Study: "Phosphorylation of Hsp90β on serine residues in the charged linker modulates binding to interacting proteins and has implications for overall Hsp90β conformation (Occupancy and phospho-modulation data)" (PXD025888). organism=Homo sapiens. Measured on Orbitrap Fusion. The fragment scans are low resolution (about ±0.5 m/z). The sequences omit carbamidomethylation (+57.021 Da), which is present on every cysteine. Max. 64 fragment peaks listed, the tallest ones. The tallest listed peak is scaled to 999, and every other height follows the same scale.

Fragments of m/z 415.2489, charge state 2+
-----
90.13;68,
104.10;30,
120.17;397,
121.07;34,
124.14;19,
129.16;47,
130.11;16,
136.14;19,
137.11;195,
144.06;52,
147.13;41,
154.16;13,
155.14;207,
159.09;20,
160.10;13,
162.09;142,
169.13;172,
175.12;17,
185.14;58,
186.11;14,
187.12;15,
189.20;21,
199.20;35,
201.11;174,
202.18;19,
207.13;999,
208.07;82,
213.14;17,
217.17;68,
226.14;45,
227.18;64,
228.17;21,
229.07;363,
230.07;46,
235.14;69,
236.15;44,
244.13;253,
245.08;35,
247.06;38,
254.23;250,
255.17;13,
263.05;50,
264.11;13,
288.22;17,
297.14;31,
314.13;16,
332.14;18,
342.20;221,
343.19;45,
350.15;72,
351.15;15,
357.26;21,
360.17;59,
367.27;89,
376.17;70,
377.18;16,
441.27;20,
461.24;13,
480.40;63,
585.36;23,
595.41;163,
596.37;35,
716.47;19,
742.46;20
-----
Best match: SFDLLVK[Label:13C(6)15N(2)]
Confidence: secure, 99%
Modified residues: a heavy SILAC label on K7 | Chemical formula: C33[13C]6H64N6[15N]2O11 | Theoretical neutral mass: 828.4837 Da | Cleavages seen: 5 of 6 | Protein match: Calcyclin-binding protein (CACYBP, Q9HB71) | Species: Homo sapiens | Precursor neutral mass: 828.483 Da | Residues the ladder does not order: S1-F2
What each peak is:
- 207.13: a2
- 120.17: F immonium
- 254.23: y2
- 155.14: y1
- 137.11: y1-H2O
- 595.41: y5
- 367.27: y3
- 350.15: b3
- 235.14: b2
- 217.17: b2-H2O
- 480.40: y4
- 596.37: y5 iso1
- 351.15: b3 iso1